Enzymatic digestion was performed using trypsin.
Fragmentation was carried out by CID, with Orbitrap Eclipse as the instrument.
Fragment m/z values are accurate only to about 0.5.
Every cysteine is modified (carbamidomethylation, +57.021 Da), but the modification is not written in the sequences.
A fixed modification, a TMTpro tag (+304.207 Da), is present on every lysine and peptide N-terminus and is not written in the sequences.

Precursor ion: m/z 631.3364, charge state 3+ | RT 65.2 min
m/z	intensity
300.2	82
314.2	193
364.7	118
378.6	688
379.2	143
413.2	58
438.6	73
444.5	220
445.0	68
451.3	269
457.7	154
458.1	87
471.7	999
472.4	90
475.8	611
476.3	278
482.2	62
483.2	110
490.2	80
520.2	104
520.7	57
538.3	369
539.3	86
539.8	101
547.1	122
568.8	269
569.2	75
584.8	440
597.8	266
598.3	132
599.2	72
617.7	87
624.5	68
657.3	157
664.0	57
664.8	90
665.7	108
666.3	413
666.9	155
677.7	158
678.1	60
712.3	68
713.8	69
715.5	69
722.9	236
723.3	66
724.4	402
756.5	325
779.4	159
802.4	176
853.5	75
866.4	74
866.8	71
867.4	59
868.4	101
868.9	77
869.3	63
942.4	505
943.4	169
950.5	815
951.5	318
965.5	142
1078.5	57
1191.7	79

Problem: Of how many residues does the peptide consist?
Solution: Its length is 11 residues.

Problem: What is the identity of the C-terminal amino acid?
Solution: K, that is, lysine.

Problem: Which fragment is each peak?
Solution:
y1 +K: 451.3
y2 +S: 538.3
y3 +W: 724.4
y4 +E: 853.5
y5 +P: 950.5
y5++: 475.8
y6++ +W: 568.8
b3 +GAG: 490.2
b4++ +H: 314.2
b5 +E: 756.5
b5++: 378.6
b6 +W: 942.4
b6++: 471.7
b7++ +P: 520.7
b8++ +E: 584.8
b9++ +W: 677.7
y7-H2O++: 624.5
b10-H2O++: 712.3
y2 iso1: 539.3
b6 iso1: 943.4
y5 iso1: 951.5

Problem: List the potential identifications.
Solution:
1. GAGHEWPEWSK (99%)

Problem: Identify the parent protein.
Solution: N-Acetyl-D-glucosamine ABC transport system, sugar-binding protein (KY5_5558c, A0A291QGC8), residues 301 to 311.

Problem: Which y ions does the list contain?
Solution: y1, y2, y3, y4, y5 and y6.

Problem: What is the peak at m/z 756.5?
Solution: The peak at m/z 756.5 is assigned to b5, which represents the first 5 residues (GAGHE), charge 1+.